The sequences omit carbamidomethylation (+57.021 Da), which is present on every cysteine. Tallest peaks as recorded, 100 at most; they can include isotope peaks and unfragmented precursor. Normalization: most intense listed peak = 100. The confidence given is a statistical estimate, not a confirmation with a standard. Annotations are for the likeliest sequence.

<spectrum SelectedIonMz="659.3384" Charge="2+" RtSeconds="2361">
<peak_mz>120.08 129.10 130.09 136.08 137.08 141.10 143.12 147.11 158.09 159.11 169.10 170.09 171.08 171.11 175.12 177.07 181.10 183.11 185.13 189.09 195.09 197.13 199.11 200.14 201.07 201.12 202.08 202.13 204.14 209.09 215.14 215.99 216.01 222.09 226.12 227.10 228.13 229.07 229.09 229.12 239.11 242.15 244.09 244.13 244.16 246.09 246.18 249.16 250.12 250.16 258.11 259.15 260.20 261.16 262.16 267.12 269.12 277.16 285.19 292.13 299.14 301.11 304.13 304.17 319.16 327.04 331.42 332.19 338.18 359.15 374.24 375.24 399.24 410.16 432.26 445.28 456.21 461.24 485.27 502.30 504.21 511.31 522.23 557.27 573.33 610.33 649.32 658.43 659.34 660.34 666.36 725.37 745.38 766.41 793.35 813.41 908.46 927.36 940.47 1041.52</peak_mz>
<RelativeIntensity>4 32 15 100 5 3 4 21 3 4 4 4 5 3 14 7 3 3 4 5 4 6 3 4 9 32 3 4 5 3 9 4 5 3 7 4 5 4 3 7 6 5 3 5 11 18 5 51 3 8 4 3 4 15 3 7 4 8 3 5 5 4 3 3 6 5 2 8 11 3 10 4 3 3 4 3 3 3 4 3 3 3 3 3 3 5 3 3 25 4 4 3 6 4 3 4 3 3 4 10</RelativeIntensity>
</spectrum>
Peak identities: {"129.10": "y1-H2O", "130.09": "y1-NH3", "136.08": "imm Y", "137.08": "imm Y isotope", "147.11": "y1", "244.13": "y2-NH3", "249.16": "a2", "250.16": "a2 isotope", "259.15": "b2-H2O", "261.16": "y2", "262.16": "y2 isotope", "277.16": "b2", "374.24": "y3", "375.24": "y3 isotope", "485.27": "y4-NH3", "502.30": "y4", "659.34": "precursor++", "766.41": "y6", "940.47": "y8", "1041.52": "y9"}
Potential peptides:
* YITSSTYQLNK (0.99)
Modified residues: none
Precursor mass error: +0.8 ppm
Matched intensity: 45%
Bonds covered: 7 of 10
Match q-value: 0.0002

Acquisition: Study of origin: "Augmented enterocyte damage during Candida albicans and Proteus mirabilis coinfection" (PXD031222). Species listed for the study: Candida albicans and Proteus mirabilis HI4320. Experimental condition: strain: HI4320; medium: KBM cell culture medium; treatment: none (unconditioned medium); time: 5 h. Proteolysis was carried out with trypsin. Instrument: Q Exactive HF.